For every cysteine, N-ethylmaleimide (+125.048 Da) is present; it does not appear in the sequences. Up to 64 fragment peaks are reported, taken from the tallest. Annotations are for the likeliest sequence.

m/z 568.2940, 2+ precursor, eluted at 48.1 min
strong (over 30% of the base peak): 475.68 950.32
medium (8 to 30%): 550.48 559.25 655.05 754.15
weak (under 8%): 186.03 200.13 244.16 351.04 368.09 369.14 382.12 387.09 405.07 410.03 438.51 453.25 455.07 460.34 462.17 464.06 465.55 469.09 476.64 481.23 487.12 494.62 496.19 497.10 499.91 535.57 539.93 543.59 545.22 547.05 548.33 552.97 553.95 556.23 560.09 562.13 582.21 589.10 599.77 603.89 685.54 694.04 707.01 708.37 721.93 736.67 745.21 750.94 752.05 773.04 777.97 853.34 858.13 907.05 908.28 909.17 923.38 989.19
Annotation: 655.05 [y5+] | 754.15 [y6+ +V] | 853.34 [y7+ +V] | 950.32 [y8+ +P] | 475.68 [y8++] | 186.03 [b2+ +AN] | 382.12 [b4+ +PV] | 481.23 [b5+ +V] | 989.19 [b9+] | 464.06 [b5-NH3+] | 559.25 [precursor-H2O++]
Peptide matches:
* ANPVVTFEMK | very high, 99%
Modifications: none; Elemental formula: C51H82N12O15S; Theoretical neutral mass: 1134.5743 Da; Backbone bonds with an ion: 5 of 9; Neutral mass: 1134.573 Da; Residues the ladder does not order: A1-N2, T6-M9

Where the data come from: Cleaved with trypsin. Setup: Orbitrap Fusion Lumos, CID. Fragments were measured at unit resolution, so match them within 0.5 m/z.